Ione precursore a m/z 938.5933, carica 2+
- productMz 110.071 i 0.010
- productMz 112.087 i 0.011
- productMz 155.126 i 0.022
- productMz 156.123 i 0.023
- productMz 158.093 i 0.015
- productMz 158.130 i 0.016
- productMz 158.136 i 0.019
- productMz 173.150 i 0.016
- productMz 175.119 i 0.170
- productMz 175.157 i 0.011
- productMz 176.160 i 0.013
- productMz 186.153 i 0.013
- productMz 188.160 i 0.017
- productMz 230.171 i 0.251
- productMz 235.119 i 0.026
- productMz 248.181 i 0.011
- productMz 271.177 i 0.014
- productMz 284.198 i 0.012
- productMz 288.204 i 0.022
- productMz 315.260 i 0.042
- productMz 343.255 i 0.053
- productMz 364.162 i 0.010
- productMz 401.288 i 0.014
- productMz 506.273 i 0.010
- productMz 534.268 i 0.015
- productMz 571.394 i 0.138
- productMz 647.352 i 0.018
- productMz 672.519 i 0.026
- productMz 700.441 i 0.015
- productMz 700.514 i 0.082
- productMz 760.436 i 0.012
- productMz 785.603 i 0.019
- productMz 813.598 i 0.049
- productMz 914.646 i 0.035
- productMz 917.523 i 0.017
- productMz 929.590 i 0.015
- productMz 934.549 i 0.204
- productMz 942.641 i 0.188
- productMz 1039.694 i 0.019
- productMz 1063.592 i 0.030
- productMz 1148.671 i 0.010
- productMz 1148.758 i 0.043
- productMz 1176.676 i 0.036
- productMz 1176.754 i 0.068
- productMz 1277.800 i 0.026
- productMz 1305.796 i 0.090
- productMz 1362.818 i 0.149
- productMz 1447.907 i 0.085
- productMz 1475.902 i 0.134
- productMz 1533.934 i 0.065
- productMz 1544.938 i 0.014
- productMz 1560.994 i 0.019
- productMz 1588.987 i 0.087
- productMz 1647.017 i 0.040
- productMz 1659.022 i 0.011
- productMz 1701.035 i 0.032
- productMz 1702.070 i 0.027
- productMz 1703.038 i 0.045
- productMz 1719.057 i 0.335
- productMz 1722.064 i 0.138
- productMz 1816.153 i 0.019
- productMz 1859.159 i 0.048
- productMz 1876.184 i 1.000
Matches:
  (+229.16)-LK(+229.16)LEPHEGLLLR, 0.99
PTMs: a TMT 6/10/11-plex tag on the N-terminus and a TMT 6/10/11-plex tag on K2
Formula: C81[13C]8H152N20[15N]2O21
Theoretical neutral mass: 1875.1711 Da
Share of listed intensity explained: 79%
Bonds covered: 11 of 11
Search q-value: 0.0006
Protein: Amino acid transporter heavy chain SLC3A2 (SLC3A2, P08195)
Precursor neutral mass: 1875.172 Da
Marked peaks: 110.071 = H immonium, 112.087 = R-NH3 immonium, 158.093 = y1-NH3, 175.119 = y1, 230.171 = cleaved tag, 235.119 = int(PH), 271.177 = y2-NH3, 284.198 = int(GLL), 288.204 = y2, 315.260 = a1, 343.255 = b1, 364.162 = int(EPH), 401.288 = y3, 534.268 = int(PHEGL), 571.394 = y5, 647.352 = int(PHEGLL), 672.519 = a2, 700.441 = y6, 700.514 = b2, 785.603 = a3, 813.598 = b3, 914.646 = a4, 917.523 = y8-NH3, 929.590 = precursor-H2O^2, 934.549 = y8, 942.641 = b4, 1039.694 = b5, 1063.592 = y9, 1148.758 = a6, 1176.676 = y10, 1176.754 = b6, 1277.800 = a7, 1305.796 = b7, 1362.818 = b8, 1447.907 = a9, 1475.902 = b9, 1533.934 = y11, 1560.994 = a10, 1588.987 = b10, 1702.070 = b11, 1876.184 = precursor

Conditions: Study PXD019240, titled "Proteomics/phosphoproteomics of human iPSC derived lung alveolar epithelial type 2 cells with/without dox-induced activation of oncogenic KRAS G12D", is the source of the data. Biological source: Homo sapiens. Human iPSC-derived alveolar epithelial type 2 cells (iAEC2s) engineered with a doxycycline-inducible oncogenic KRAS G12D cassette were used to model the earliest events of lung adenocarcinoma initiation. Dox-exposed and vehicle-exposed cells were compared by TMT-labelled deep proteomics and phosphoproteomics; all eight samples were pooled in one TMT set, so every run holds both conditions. Conditions of this sample: strain: iPSC line with NKX2-1 GFP and SFTPC tdTomato reporters; material: iPSC-derived alveolar epithelial type 2 cells; genotype: doxycycline-inducible KRAS G12D in AAVS1; extract: whole proteome; tmt mix: doxycycline vs vehicle. Proteins were subjected to digestion with trypsin. Note that the instrument was Q Exactive HF-X. Fragment peaks have been charge-reduced to 1+ wherever their charge could be determined.